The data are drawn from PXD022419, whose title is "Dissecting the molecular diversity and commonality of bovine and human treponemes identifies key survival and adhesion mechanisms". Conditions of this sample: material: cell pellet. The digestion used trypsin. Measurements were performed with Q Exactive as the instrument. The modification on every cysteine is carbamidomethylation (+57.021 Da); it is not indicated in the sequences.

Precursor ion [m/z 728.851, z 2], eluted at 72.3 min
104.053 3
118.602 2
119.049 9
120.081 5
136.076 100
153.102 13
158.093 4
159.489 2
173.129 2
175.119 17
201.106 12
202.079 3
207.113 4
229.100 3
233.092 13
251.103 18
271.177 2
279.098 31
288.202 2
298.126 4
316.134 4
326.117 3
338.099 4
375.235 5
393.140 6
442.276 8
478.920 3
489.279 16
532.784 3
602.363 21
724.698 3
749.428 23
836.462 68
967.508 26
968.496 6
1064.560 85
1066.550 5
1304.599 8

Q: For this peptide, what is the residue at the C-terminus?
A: Residue: arginine (R).

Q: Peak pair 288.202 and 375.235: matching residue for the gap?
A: A gap of 87.033 fits serine (S), residue mass 87.032.

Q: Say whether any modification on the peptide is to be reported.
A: No reportable modification.

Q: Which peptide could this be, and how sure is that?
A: {"YDNPMSFLNSLR": "very strong, 99%"}

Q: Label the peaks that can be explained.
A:
- imm(M), 104.053
- imm(F), 120.081
- imm(Y), 136.076
- y1-NH3+, 158.093
- y1+, 175.119
- int. PM-CO, 201.106
- int. PM, 229.100
- a2+, 251.103
- y2-NH3+, 271.177
- b2+, 279.098
- y2+, 288.202
- int. PMS, 316.134
- y3+, 375.235
- b3+, 393.140
- y4+, 489.279
- y9++, 532.784
- y5+, 602.363
- y6+, 749.428
- y7+, 836.462
- y8+, 967.508
- y9+, 1064.560

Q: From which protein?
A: ABC transmembrane type-1 domain-containing protein (HMPREF9195_00520, A0AA87NSA6, Treponema medium), residues 73 to 84.

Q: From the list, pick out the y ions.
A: y1, y2, y3, y4, y5, y6, y7, y8 and y9.